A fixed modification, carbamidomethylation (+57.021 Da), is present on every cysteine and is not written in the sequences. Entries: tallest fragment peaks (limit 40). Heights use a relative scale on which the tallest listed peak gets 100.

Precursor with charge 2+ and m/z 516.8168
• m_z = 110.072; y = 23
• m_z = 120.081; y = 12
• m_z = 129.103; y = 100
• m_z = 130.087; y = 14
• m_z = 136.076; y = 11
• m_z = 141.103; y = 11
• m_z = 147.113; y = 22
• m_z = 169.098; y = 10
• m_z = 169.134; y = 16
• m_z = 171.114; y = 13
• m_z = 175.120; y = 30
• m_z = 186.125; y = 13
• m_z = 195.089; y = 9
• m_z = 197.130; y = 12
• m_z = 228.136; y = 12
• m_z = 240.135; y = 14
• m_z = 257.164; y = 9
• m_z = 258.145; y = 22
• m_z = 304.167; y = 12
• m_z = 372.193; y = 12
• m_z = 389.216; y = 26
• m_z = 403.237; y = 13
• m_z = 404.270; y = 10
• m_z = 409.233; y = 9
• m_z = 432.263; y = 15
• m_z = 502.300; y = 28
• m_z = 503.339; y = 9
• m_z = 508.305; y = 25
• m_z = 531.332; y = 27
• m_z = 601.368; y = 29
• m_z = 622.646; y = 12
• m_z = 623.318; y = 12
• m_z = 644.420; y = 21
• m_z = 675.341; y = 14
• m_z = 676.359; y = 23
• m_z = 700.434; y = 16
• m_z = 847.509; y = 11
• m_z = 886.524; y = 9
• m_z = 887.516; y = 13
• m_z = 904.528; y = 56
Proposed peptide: KGFVVINQK
Posterior probability: 0.99
Modified residues: none
Precursor neutral mass: 1031.619 Da
Fragment annotation: {"147.113": "y_1", "389.216": "y_3", "502.300": "y_4", "601.368": "y_5", "700.434": "y_6", "847.509": "y_7", "904.528": "y_8", "186.125": "b_2", "432.263": "b_4", "531.332": "b_5", "644.420": "b_6", "886.524": "b_8", "129.103": "y_1-H2O", "130.087": "y_1-NH3", "258.145": "y_2-NH3", "372.193": "y_3-NH3", "169.098": "b_2-NH3", "257.164": "b_5-H2O^2", "404.270": "a_4", "503.339": "a_5", "508.305": "precursor-NH3^2", "228.136": "int. IN", "304.167": "int. GFV", "403.237": "int. GFVV", "120.081": "imm. F"}

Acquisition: Source organism: Homo sapiens. Fragmentation was done with HCD.